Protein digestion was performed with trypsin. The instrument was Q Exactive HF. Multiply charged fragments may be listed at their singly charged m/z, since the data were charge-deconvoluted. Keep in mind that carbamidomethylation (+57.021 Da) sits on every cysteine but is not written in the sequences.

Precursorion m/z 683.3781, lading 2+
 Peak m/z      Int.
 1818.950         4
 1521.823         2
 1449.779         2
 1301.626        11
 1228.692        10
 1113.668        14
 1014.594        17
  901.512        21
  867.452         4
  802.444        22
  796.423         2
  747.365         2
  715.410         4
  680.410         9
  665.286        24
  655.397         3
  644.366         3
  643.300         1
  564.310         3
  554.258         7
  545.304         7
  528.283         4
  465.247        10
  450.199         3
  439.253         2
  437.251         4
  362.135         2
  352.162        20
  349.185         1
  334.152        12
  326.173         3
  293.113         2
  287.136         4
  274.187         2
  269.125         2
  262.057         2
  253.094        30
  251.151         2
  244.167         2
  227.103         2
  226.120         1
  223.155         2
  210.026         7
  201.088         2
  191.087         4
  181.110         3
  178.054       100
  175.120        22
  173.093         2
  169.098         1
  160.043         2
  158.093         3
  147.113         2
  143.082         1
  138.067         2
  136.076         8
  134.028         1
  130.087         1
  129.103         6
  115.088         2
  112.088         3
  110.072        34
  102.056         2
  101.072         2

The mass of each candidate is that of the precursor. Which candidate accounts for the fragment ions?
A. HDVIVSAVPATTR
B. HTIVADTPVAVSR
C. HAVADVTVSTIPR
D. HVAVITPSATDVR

A, peptide HDVIVSAVPATTR. In terms of matched b and y ions, the counts are 13 for A, 2 for B, 2 for C and 3 for D.

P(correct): 0.99
Explained peaks:
110.072,imm(H)
112.088,imm(R-NH3)
158.093,y1-NH3+
169.098,int(PA)
173.093,int(AT)
175.120,y1+
253.094,b2+
326.173,b6++
334.152,b3-H2O+
352.162,b3+
437.251,a4+
465.247,b4+
528.283,y5-NH3+
545.304,y5+
564.310,b5+
715.410,y7+
802.444,y8+
901.512,y9+
1014.594,y10+
1113.668,y11+
1228.692,y12+